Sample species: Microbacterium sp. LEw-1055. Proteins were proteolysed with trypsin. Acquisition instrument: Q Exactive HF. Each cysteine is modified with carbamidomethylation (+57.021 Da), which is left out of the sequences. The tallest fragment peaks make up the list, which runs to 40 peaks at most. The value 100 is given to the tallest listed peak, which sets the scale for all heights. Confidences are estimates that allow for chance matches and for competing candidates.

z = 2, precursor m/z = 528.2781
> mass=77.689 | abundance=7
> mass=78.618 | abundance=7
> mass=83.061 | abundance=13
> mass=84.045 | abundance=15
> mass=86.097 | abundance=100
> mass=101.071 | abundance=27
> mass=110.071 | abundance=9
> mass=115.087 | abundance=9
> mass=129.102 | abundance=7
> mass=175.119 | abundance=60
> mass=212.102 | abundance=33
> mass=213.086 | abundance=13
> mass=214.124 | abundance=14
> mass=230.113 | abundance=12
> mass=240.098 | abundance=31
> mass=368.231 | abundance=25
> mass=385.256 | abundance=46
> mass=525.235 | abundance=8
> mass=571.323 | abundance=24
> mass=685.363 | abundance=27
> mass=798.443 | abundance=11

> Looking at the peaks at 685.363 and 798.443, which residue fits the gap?
Taking the difference yields 113.080, in agreement with leucine or isoleucine (L/I), residue mass 113.084.

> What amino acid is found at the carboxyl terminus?
R = arginine.

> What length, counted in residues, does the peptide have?
Number of residues: 9.

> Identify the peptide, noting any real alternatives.
* QELNGEPIR, secure

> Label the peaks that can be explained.
175.119 [y1], 385.256 [y3], 571.323 [y5], 685.363 [y6], 798.443 [y7], 368.231 [y3-NH3], 240.098 [b2-H2O], 525.235 [b5-NH3], 101.071 [a1], 230.113 [a2], 84.045 [imm. E-H2O], 86.097 [imm. L/I]

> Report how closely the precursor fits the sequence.
+0.9 ppm, based on a calculated m/z of 528.2776.

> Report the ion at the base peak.
m/z 86.097 corresponds to imm. L/I, i.e. the immonium ion of leucine or isoleucine.

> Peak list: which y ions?
y1, y3, y5, y6 and y7.